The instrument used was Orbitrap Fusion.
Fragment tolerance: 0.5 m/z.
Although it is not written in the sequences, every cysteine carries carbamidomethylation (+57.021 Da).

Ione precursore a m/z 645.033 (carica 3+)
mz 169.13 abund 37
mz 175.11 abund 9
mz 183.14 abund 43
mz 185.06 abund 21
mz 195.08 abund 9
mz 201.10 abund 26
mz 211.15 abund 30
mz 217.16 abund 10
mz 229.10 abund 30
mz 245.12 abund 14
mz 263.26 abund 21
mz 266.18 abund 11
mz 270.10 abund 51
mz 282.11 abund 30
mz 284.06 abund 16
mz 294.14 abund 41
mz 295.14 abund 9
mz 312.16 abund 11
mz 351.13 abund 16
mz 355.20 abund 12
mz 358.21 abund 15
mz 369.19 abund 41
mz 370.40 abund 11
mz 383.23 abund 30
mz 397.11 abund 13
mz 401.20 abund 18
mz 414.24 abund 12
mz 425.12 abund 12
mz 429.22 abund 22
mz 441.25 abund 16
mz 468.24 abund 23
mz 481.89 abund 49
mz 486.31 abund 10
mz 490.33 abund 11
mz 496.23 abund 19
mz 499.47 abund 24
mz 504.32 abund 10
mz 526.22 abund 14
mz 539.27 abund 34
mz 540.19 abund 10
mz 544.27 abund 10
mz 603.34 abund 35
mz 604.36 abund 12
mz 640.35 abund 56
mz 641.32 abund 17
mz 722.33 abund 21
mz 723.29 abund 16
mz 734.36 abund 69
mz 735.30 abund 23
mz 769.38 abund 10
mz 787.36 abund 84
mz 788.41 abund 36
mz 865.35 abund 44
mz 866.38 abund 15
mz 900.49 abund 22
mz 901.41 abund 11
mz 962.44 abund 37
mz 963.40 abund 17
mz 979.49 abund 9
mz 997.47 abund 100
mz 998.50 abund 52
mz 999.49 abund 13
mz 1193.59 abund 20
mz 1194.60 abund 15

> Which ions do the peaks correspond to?
* 185.06 = y1
* 270.10 = y5 2+
* 284.06 = a3
* 294.14 = b3-H2O
* 312.16 = b3
* 351.13 = y3-H2O
* 355.20 = a4
* 369.19 = y3
* 383.23 = b4
* 468.24 = y4
* 496.23 = b5
* 499.47 = y9 2+
* 539.27 = y5
* 540.19 = y5 isotope
* 640.35 = y6
* 641.32 = y6 isotope
* 722.33 = b7-H2O
* 769.38 = y7-H2O
* 787.36 = y7
* 788.41 = y7 isotope
* 900.49 = y8
* 901.41 = y8 isotope
* 979.49 = y9-H2O
* 997.47 = y9
* 998.50 = y9 isotope
* 1193.59 = y11
* 1194.60 = y11 isotope

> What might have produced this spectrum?
VDPALFPPVPLFTAVPSR[Label:13C(6)15N(4)]
P(correct): 99%

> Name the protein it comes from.
Mannosyl-oligosaccharide glucosidase (MOGS, Q13724), residues 424 to 441.